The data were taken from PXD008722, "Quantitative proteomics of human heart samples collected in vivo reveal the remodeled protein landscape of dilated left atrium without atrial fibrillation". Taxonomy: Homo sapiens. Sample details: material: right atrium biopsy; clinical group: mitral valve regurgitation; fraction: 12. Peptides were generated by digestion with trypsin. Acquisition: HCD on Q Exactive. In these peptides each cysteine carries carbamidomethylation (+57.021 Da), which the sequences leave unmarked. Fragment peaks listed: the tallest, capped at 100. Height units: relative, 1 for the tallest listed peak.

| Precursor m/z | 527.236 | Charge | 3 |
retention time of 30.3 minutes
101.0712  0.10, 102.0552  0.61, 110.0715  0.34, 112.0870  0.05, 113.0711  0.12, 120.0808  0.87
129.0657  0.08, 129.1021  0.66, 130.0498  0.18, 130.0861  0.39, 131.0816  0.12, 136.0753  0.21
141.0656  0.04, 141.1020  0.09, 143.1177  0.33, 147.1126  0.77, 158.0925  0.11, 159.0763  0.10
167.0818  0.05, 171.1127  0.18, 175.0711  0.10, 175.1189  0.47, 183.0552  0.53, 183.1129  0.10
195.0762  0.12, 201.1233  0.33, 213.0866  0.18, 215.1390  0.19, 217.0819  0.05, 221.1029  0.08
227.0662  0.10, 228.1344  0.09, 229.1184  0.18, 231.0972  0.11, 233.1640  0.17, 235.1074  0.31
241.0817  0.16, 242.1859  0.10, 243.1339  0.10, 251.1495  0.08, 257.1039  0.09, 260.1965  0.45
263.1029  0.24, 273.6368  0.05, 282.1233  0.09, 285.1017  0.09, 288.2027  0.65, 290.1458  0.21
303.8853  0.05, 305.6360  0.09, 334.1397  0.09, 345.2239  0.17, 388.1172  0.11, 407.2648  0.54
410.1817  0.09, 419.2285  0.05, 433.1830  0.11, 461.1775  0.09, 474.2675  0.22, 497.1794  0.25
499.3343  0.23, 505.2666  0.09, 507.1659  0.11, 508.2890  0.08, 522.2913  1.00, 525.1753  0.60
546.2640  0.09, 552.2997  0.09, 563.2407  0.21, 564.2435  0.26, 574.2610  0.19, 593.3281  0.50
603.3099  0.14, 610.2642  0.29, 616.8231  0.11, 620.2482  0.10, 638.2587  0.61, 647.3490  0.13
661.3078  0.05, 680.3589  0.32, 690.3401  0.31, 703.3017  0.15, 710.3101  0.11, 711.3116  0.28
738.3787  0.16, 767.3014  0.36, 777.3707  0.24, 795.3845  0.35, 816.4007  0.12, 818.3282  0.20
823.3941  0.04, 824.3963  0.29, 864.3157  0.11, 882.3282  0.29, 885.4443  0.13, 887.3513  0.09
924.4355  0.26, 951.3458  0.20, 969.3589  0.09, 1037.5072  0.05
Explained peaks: 147.1126 y1; 260.1965 y2; 407.2648 y3; 522.2913 y4; 593.3281 y5; 680.3589 y6; 795.3845 y7; 924.4355 y8; 1037.5072 y9; 661.3078 y11++; 129.1021 y1-H2O; 130.0861 y1-NH3; 242.1859 y2-H2O; 505.2666 y4-NH3; 777.3707 y7-H2O; 241.0817 b2-H2O; 388.1172 b3-H2O; 525.1753 b4-H2O; 638.2587 b5-H2O; 767.3014 b6-H2O; 882.3282 b7-H2O; 969.3589 b8-H2O; 102.0552 a1; 231.0972 a2; 131.0816 SA-CO internal; 141.0656 SA-H2O internal; 159.0763 SA internal; 215.1390 LE-CO internal; 235.1074 N[Deamidated]F-CO internal; 243.1339 LE internal; 251.1495 HL internal; 257.1039 M[Oxidation]H-CO internal; 263.1029 N[Deamidated]F internal; 285.1017 M[Oxidation]H internal; 334.1397 AN[Deamidated]F internal; 110.0715 immonium H; 120.0808 immonium F
Proposed peptide: EEM[Oxidation]HLEDSAN[Deamidated]FIK (confident, 98%)
PTMs: oxidation on M3 and deamidation on N10 | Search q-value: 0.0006 | Protein match: Sarcoplasmic/endoplasmic reticulum calcium ATPase 2 (ATP2A2, P16615) | Neutral mass: 1578.686 Da | Residues the ladder does not order: M3-H4